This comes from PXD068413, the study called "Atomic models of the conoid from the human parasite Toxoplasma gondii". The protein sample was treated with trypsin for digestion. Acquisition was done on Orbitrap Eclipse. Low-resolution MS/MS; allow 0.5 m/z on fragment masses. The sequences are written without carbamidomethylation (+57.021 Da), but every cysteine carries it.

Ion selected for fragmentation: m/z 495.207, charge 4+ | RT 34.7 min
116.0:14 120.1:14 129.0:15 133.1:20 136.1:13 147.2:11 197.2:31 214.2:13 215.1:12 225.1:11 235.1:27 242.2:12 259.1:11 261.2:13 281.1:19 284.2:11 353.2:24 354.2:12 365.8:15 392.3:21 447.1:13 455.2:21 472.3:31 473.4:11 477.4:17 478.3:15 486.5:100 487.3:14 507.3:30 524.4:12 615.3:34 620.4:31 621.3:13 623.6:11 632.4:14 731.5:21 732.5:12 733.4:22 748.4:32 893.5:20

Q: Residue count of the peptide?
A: 16 amino acid residues.

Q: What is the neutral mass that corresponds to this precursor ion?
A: Subtract 1.00728 from the m/z and multiply the result by 4: 1976.799 Da.

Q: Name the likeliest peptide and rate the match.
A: HPGYCVEELCTCGMHK 0.99

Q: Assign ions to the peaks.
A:
y1	147.2
y2	284.2
y4	472.3
y5	632.4
y6	733.4
y7	893.5
b2	235.1
b5	615.3
b8^2	486.5
b10^2	623.6
imm. Y	136.1
y4 13C	473.4

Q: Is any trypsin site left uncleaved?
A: There are none.

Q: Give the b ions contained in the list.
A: b2, b5, b8 and b10.